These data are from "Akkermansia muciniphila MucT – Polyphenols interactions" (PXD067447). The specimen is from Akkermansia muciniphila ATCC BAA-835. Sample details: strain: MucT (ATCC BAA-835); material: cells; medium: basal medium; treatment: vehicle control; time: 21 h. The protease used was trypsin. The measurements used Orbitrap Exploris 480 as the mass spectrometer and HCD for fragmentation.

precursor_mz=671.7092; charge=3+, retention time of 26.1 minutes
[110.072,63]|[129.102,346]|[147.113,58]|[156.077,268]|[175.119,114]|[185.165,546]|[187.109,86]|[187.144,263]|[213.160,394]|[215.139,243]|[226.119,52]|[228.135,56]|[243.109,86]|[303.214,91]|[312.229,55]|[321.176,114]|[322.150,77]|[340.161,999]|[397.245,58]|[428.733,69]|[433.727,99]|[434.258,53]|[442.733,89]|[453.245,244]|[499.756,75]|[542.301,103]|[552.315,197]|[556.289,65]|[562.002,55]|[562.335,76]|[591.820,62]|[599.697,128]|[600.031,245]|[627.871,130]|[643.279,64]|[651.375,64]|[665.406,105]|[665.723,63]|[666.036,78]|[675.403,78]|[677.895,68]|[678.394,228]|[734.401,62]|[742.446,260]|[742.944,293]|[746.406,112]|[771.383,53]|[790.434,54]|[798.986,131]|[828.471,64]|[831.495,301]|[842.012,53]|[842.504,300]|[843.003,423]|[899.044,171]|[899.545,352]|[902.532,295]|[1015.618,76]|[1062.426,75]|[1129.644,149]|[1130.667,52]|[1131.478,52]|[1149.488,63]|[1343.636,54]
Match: GGDKGNNKLNLAGVQLLSSK, 99%
Modified residues: none | Formula: C85H149N27O29 | Calculated mass: 2012.1015 Da | Precursor error: +2.1 ppm | Bond coverage: 12 of 19 | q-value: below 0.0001 | Source protein: Enterotoxin (Amuc_0216, B2UMB0) | Position in protein: 276-295 | Protein's organism: Akkermansia muciniphila
Fragment annotation: 129.102 -> y1-H2O+ | 147.113 -> y1+ | 228.135 -> internal AGV | 321.176 -> y3+ | 322.150 -> b7++ | 340.161 -> b4-H2O+ | 433.727 -> b9-H2O++ | 434.258 -> y4+ | 442.733 -> b9++ | 499.756 -> b10++ | 556.289 -> b11++ | 591.820 -> b12++ | 643.279 -> b7+ | 666.036 -> precursor-NH3+++ | 675.403 -> y6+ | 742.944 -> y14++ | 771.383 -> b8+ | 790.434 -> b16++ | 828.471 -> y16++ | 831.495 -> y8+ | 902.532 -> y9+ | 1015.618 -> y10+ | 1129.644 -> y11+